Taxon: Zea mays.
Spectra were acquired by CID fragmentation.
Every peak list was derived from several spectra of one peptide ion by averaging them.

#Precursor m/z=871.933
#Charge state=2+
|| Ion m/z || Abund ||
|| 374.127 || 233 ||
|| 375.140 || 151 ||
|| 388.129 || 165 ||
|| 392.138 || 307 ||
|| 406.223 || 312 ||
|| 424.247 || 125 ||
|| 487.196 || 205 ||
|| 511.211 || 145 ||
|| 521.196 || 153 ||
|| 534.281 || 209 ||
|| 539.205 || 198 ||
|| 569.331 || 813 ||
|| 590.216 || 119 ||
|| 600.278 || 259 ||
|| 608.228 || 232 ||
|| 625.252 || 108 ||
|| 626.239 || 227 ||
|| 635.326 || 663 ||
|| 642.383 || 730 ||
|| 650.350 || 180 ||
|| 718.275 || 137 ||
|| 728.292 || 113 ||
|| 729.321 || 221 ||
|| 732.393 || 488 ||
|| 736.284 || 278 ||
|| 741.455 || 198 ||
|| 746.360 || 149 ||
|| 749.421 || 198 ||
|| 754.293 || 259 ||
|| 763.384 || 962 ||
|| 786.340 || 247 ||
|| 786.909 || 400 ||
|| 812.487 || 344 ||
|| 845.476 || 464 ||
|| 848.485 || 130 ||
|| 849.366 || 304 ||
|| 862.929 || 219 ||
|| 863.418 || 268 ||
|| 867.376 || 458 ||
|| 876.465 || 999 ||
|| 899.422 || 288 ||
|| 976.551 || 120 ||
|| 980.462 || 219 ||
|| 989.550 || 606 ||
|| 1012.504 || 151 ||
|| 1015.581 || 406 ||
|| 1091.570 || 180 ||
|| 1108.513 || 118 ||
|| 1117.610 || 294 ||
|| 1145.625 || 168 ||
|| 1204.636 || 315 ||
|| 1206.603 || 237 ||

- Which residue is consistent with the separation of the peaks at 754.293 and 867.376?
  Gap: 113.083 | Match: leucine or isoleucine (L/I) | Residue mass: 113.084

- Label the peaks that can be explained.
  406.223	y4
534.281	y5
635.326	y6
763.384	y7
876.465	y8
989.550	y9
1117.610	y10
1204.636	y11
392.138	b3
539.205	b4
626.239	b5
754.293	b6
867.376	b7
980.462	b8
1108.513	b9
746.360	y7-NH3
374.127	b3-H2O
521.196	b4-H2O
608.228	b5-H2O
736.284	b6-H2O
849.366	b7-H2O
511.211	a4

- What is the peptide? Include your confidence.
  1. EFDFSQLLQTQSATK (99%)

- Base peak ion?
  m/z 876.465 = y8; the last 8 residues (LQTQSATK), charge 1+.

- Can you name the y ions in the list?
  y4, y5, y6, y7, y8, y9, y10 and y11.

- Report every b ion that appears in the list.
  b3, b4, b5, b6, b7, b8 and b9.